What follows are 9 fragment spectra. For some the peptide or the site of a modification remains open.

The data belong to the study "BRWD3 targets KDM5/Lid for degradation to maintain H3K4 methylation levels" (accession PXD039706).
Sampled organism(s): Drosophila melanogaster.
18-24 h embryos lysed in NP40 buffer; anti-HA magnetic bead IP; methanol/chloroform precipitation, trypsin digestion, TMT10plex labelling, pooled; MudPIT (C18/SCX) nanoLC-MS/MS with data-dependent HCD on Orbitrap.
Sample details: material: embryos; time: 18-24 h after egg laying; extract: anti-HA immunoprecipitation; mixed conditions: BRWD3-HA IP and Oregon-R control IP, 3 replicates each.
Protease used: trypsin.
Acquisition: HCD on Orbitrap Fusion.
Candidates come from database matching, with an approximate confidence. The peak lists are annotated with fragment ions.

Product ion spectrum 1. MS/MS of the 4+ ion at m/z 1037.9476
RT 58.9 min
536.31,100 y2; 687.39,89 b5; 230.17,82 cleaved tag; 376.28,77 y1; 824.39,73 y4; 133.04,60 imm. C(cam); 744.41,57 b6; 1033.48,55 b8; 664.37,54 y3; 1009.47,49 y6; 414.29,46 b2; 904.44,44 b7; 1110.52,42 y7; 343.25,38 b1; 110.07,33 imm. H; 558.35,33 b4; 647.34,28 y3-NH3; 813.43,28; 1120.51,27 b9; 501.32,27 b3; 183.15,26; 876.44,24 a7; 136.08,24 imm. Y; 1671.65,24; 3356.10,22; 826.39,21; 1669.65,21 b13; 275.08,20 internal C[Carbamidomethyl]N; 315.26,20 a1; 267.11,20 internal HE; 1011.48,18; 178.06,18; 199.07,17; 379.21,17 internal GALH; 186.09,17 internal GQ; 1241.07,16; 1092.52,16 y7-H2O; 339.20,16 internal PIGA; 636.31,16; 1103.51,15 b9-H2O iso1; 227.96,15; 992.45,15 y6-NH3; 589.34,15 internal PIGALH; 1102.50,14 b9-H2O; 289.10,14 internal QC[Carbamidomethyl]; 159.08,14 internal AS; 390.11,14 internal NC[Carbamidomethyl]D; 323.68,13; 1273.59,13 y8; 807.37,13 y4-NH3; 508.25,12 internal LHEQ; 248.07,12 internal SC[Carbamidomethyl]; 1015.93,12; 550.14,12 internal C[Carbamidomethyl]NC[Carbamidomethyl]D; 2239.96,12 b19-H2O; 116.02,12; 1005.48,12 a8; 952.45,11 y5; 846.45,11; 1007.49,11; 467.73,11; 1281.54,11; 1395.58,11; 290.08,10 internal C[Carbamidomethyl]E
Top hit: [TMT6plex]-IASGEGC[Carbamidomethyl]ESC[Carbamidomethyl]NC[Carbamidomethyl]DPIGALHEQC[Carbamidomethyl]NSYTGQC[Carbamidomethyl]QC[Carbamidomethyl]K[TMT6plex]
Probability: 99%
Other contenders: none close
Chemical formula: C159[13C]8H264N48[15N]2O61S6; Monoisotopic mass: 4147.7626 Da; Neutral mass: 4147.761 Da; Order not fixed by the main ion series: C10-D13, P14-S24

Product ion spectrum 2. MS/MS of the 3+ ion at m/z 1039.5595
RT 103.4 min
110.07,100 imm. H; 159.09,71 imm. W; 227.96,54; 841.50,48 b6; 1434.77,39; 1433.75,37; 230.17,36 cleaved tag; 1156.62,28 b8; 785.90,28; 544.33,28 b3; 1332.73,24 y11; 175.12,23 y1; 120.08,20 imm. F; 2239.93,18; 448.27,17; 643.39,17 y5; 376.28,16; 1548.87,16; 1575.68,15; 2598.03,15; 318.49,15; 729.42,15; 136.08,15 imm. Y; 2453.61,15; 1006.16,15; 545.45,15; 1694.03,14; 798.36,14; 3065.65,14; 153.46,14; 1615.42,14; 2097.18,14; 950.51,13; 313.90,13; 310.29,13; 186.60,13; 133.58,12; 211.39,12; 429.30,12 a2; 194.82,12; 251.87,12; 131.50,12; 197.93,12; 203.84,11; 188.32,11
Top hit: [TMT6plex]-NISPSLWEFEHLTALYLNDNQLLR selected as M+1
Probability: 80%
Other contenders: none close
Neutral mass: 3115.657 Da (M+1 peak)

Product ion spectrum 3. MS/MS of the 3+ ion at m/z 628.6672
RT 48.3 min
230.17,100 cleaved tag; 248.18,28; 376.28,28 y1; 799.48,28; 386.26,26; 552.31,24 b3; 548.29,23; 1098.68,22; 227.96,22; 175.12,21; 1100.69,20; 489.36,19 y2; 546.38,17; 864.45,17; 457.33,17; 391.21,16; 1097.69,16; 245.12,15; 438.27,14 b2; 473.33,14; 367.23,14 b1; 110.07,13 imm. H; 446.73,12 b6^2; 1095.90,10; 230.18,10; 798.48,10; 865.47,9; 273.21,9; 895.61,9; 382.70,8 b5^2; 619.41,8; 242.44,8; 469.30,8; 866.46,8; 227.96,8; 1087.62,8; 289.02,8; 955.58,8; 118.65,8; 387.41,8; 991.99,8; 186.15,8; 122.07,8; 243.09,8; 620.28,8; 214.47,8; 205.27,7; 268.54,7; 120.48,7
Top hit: [TMT6plex]-HANPDQVC[Carbamidomethyl]QDLK[TMT6plex] selected as M+1
Probability: 99%
Other contenders: none close
Chemical formula: C74[13C]8H133N21[15N]2O25S; Monoisotopic mass: 1881.9773 Da; Neutral mass: 1882.980 Da (M+1 peak); Order not fixed by the main ion series: P4-D5, V7-D10

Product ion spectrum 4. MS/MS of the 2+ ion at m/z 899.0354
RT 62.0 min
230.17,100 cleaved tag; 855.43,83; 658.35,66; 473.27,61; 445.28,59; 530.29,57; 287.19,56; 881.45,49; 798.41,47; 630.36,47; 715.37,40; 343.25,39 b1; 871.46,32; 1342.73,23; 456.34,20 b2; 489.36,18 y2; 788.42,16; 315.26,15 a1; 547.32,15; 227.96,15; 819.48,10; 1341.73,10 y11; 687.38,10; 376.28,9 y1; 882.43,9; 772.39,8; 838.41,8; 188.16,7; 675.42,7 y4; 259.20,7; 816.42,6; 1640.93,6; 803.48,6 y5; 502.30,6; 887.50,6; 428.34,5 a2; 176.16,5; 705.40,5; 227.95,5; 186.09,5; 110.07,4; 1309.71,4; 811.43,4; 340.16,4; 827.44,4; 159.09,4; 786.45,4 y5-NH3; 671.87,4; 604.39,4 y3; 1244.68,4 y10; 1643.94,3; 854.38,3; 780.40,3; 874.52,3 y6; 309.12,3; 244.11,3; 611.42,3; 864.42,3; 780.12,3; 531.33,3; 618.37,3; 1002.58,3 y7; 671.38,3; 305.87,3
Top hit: [TMT6plex]-LLPGGQQAQADLK[TMT6plex]
Probability: 90%
Other contenders: none close
Chemical formula: C74[13C]8H139N19[15N]2O23; Monoisotopic mass: 1796.0562 Da; Neutral mass: 1796.056 Da; Order not fixed by the main ion series: G4-Q6

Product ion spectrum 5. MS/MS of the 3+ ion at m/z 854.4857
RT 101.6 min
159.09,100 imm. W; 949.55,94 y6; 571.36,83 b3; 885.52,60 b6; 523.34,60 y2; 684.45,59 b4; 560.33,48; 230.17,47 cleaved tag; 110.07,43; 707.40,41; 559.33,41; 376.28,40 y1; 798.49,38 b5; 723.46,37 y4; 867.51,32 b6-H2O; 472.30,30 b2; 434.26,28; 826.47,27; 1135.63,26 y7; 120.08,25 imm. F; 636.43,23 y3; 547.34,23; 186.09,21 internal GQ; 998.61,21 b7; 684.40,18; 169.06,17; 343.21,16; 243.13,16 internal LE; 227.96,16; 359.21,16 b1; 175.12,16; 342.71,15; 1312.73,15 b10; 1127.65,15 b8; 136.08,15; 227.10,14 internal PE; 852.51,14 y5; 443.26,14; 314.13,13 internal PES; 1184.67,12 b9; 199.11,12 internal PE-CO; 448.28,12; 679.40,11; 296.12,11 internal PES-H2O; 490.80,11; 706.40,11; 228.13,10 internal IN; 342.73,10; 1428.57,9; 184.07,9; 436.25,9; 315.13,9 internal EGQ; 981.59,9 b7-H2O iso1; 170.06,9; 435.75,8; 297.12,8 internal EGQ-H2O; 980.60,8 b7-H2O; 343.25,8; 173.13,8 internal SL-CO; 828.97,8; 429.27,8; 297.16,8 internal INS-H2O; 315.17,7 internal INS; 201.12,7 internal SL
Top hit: [TMT6plex]-EIVINSLEGQIWPESLFK[TMT6plex] selected as M+1
Probability: 99%
Other contenders: none close
Chemical formula: C114[13C]8H192N24[15N]2O33; Monoisotopic mass: 2559.4354 Da; Neutral mass: 2560.435 Da (M+1 peak); Order not fixed by the main ion series: none

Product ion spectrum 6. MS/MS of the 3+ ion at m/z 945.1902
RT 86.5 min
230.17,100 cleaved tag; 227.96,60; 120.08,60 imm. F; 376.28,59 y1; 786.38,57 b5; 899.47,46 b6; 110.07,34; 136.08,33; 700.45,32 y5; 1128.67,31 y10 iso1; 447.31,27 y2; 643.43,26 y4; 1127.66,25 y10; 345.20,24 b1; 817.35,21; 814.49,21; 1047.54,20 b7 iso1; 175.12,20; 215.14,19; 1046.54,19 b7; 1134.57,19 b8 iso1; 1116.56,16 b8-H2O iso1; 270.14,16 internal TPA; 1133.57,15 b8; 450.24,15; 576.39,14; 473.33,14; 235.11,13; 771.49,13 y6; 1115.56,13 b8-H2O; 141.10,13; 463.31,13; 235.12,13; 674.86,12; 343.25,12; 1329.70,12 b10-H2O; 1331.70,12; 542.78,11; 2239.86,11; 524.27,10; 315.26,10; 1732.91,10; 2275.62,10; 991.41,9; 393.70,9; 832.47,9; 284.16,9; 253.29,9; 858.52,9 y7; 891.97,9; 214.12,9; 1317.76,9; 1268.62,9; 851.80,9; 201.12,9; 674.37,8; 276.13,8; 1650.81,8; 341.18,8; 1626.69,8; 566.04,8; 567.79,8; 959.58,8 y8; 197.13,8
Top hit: [TMT6plex]-DPTQDLFSLTLGSTPATSAGPVAK[TMT6plex] selected as M+1
Probability: 99%
Other contenders: none close
Chemical formula: C120[13C]8H208N28[15N]2O41; Monoisotopic mass: 2831.5322 Da; Neutral mass: 2832.549 Da (M+1 peak); Order not fixed by the main ion series: P2-D5, L9-T14, P15-A16, P21-V22

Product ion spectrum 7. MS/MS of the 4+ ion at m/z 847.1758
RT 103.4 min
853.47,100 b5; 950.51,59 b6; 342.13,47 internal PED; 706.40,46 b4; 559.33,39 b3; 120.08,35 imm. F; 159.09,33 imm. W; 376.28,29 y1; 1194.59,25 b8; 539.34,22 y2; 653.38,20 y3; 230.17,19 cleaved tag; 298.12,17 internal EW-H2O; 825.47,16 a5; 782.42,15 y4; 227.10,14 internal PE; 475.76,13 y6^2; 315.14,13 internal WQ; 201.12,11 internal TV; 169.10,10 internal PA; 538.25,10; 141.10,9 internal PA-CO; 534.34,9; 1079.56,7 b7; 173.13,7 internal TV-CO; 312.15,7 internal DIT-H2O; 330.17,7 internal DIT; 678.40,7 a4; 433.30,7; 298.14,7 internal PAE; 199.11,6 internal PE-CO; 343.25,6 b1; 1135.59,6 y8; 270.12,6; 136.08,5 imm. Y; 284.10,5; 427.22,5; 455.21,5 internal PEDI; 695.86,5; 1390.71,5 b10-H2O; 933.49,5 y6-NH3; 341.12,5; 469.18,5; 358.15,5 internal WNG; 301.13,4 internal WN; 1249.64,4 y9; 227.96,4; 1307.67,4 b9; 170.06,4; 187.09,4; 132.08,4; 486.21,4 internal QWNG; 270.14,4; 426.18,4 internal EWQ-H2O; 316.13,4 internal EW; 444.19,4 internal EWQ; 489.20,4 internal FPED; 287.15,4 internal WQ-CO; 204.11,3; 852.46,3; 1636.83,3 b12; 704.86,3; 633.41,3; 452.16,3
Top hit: [TMT6plex]-ITDFFPEDITVEWQWNGQPAENYK[TMT6plex]
Probability: 99%
Other contenders: none close
Chemical formula: C152[13C]8H227N33[15N]2O46; Monoisotopic mass: 3384.6709 Da; Neutral mass: 3384.674 Da; Order not fixed by the main ion series: T2-D3, T10-E12, W13-W15, G17-Q18, P19-A20

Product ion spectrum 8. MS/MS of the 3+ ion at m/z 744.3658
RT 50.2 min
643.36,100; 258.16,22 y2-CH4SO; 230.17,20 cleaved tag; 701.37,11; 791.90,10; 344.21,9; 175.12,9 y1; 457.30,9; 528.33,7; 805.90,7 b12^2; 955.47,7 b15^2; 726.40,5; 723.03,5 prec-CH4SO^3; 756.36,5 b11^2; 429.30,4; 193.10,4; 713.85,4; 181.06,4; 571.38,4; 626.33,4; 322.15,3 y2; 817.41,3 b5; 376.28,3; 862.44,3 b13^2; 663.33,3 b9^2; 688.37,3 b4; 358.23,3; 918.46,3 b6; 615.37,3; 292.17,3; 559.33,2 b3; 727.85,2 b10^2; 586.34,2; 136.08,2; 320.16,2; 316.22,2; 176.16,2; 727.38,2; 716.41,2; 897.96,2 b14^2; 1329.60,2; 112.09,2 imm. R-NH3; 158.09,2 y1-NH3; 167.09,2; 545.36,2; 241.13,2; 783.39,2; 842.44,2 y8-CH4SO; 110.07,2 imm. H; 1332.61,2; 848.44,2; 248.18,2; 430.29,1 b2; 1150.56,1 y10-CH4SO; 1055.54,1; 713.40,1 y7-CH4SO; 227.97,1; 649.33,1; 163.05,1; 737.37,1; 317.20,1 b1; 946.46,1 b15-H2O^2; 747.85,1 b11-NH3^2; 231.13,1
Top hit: [TMT6plex]-SLEEETVNH[Carbamidomethyl]EGVLADM[Oxidation]R
Probability: 70%
Other contenders: none close
Neutral mass: 2230.076 Da

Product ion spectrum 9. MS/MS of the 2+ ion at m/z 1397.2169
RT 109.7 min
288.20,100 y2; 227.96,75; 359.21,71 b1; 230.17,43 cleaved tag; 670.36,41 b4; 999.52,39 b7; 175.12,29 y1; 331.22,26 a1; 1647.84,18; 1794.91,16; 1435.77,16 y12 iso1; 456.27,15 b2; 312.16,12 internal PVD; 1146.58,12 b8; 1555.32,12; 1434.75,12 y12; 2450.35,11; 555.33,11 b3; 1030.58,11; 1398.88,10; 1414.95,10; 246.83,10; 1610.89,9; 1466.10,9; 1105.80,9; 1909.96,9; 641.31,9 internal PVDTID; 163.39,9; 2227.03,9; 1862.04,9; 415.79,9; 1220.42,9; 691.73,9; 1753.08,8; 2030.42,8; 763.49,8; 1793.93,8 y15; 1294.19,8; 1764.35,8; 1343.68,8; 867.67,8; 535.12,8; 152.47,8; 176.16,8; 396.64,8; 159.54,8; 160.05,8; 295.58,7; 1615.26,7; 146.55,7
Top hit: [TMT6plex]-EPVDTIDFPDYLEIIATPMDLR selected as M+1
Probability: 90%
Other contenders: none close
Chemical formula: C124[13C]4H199N26[15N]O40S; Monoisotopic mass: 2791.4193 Da; Neutral mass: 2792.419 Da (M+1 peak); Order not fixed by the main ion series: T5-D7, P9-D10, Y11-D20